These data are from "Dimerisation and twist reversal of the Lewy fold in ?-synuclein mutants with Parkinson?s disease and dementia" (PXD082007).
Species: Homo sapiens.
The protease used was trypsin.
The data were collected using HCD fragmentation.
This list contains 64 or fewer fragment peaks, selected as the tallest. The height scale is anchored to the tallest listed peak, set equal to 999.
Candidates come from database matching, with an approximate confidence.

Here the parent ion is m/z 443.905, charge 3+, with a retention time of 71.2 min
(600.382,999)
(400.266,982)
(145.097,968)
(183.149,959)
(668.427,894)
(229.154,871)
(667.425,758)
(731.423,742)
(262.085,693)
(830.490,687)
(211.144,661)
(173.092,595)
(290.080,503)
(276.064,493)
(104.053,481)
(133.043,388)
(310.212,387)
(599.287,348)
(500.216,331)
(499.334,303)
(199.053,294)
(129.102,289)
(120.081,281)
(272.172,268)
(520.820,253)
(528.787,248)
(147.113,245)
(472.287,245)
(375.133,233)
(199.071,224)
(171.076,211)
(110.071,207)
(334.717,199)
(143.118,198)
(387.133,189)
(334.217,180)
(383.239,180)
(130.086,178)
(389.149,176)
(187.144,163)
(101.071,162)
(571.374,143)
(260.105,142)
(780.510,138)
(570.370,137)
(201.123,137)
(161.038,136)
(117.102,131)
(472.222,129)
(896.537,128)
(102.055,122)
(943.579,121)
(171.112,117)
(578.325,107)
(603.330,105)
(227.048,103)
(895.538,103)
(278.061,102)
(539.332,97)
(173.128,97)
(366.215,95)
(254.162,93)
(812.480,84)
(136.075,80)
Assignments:
y1: 147.113
y3: 400.266
y4: 499.334
y5: 600.382
y6: 731.423
y6 2+: 366.215
y7: 830.490
y8: 943.579
y8 2+: 472.287
y9 2+: 520.820
b2: 290.080
b3: 387.133
b4: 500.216
b5: 599.287
y1-H2O: 129.102
y1-NH3: 130.086
y3-NH3: 383.239
y7-H2O: 812.480
a1: 133.043
a2: 262.085
a4: 472.222
internal PIV: 310.212
imm E: 102.055
imm M: 104.053
Candidate: C[Carbamidomethyl]EPIVMTVPRK [confident]
PTMs: carbamidomethylation on C1 | Molecular formula: C57H100N16O16S2 | Calculated mass: 1328.6945 Da | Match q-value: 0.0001 | From protein: Coronin-1B (CORO1B, Q9BR76) | Taxon: Homo sapiens | Neutral mass: 1328.693 Da | Stretches of unproven order: C1-E2, P9-R10
Probably co-isolated: TAVC[Carbamidomethyl]DIPPRGLK (3+, m/z 442.91): b2 173.092, y5 570.370, y6 667.425, y7 780.510, y8 895.538